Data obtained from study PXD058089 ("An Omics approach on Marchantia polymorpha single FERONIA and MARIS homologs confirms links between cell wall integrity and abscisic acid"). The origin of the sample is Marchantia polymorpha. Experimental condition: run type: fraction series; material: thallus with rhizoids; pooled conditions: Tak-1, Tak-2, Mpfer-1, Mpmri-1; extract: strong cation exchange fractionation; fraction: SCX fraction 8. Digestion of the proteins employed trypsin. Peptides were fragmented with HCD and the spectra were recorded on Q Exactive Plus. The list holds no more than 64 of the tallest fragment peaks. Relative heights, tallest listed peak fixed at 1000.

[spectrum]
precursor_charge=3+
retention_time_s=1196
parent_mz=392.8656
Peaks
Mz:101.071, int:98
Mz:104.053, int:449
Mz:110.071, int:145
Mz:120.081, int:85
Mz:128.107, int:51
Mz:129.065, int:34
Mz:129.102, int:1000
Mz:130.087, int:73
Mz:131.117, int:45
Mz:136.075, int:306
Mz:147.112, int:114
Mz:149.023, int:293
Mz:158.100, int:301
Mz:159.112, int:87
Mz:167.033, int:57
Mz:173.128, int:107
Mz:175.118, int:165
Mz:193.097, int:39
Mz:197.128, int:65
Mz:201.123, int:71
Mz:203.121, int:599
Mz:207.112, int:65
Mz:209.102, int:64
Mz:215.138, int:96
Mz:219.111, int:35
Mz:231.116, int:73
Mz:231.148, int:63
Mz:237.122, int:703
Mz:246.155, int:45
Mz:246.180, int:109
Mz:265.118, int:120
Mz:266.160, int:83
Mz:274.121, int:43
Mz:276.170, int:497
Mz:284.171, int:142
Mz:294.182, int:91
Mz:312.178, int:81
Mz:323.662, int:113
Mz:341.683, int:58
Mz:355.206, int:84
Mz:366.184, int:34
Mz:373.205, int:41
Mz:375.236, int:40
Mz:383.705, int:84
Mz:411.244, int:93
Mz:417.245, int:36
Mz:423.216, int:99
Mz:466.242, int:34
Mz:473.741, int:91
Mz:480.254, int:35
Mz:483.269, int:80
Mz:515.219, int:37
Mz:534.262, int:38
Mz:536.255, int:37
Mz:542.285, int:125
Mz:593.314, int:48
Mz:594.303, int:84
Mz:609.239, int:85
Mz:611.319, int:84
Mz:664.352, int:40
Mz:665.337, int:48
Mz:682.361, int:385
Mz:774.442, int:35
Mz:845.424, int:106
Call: MVTYAQQAHK (confident, 99%)
Molecular formula: C51H81N15O15S | Precursor error: -0.6 ppm | Intensity explained: 49% | Source protein: phosphoribosylaminoimidazole carboxylase (AXG93_2062s1180, A0A176VEU2) | Residues: 556-565 | Protein's organism: Marchantia polymorpha | Observed mass: 1175.575 Da | Order not fixed by the main ion series: M1-V2
Labelled peaks:
101.071	imm(Q)
104.053	imm(M)
110.071	imm(H)
129.102	y(1)-H2O
130.087	y(1)-NH3
136.075	imm(Y)
147.112	y(1)
203.121	a(2)
231.116	b(2)
266.160	y(2)-H2O
284.171	y(2)
341.683	y(6)^2+
355.206	y(3)
423.216	y(7)^2+
466.242	y(4)-NH3
473.741	y(8)^2+
483.269	y(4)
594.303	y(5)-NH3
611.319	y(5)
665.337	y(6)-NH3
682.361	y(6)
845.424	y(7)